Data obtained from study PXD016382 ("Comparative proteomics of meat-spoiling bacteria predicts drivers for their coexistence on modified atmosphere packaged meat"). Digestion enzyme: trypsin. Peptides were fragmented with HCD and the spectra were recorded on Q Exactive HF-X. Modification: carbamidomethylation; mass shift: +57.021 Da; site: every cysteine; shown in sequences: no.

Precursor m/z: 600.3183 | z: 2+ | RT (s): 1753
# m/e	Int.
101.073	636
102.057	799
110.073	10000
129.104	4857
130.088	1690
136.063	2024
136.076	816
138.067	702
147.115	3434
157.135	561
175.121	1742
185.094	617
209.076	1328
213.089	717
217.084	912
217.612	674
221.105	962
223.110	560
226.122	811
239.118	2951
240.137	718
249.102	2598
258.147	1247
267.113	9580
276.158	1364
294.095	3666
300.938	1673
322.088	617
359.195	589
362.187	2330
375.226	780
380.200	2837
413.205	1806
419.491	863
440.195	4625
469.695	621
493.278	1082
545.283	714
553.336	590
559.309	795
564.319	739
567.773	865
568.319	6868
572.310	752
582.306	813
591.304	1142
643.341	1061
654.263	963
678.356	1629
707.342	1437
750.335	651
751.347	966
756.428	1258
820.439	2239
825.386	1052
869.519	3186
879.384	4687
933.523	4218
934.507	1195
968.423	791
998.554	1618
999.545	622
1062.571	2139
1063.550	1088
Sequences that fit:
1. HEIIANM(ox)VEK - 99%
Elemental formula: C51H86N14O17S; Calculated monoisotopic mass: 1198.6016 Da; Precursor error: +17.0 ppm; Backbone bonds with an ion: 9 of 9; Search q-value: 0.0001; Protein match: Efflux transporter (yxkD, A0A1D2KND6); Residues: 204-213
Matched peaks: immonium E 102.06; immonium H 110.07; y1-H2O 129.10; y1-NH3 130.09; y1 147.12; a2 239.12; b2-H2O 249.10; y2-H2O 258.15; b2 267.11; y2 276.16; b3-H2O 362.19; y3 375.23; b3 380.20; b7^2+ 413.21; b4 493.28; b5 564.32; y5-CH4SO 572.31; p-H2O^2+ 591.30; b6 678.36; y6 707.34; y7-CH4SO 756.43; y7 820.44; b7 825.39; y8-CH4SO 869.52; y8 933.52; y9-CH4SO 998.55; y9 1062.57